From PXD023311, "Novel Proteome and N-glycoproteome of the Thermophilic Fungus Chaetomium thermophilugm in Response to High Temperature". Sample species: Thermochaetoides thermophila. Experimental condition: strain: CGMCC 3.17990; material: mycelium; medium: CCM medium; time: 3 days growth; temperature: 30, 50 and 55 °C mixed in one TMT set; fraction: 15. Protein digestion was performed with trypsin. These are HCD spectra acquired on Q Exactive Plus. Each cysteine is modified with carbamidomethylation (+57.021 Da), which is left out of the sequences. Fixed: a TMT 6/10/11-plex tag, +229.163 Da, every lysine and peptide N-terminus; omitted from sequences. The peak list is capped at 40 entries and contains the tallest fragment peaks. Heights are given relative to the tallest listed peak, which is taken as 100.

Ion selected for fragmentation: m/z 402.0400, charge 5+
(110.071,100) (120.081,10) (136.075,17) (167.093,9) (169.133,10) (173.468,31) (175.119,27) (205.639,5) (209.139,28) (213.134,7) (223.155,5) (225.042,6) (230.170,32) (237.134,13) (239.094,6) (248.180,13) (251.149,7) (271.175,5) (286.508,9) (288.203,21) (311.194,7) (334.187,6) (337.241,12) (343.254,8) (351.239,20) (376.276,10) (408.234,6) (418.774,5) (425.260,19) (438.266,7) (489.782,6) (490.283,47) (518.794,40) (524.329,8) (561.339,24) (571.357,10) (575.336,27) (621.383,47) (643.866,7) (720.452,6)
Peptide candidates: {"NKYDGIHVPVHIR": 0.99}
Mods: only the fixed ones; Formula: C86[13C]8H150N24[15N]2O22; Matched intensity: 75%; Bonds covered: 10 of 12; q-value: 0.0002; Protein match: NADPH--cytochrome P450 reductase (cprA, G0S5R5); Residues: 631-643; Observed mass: 2005.164 Da; Residues whose order the peaks leave open: N1-K2, Y3-D4
Peak identities: 110.071 [H immonium], 136.075 [Y immonium], 175.119 [y1], 209.139 [internal HV-CO], 213.134 [y3(2+)], 223.155 [internal IH-CO], 230.170 [intact tag], 237.134 [internal HV], 251.149 [internal IH], 271.175 [y2-NH3], 286.508 [y7(3+)], 288.203 [y2], 311.194 [y5(2+)], 334.187 [internal HVP], 351.239 [b2(2+)], 408.234 [y3-NH3], 425.260 [y3], 490.283 [b4(2+)], 518.794 [b5(2+)], 524.329 [y4], 575.336 [b6(2+)], 621.383 [y5], 643.866 [b7(2+)], 720.452 [y6]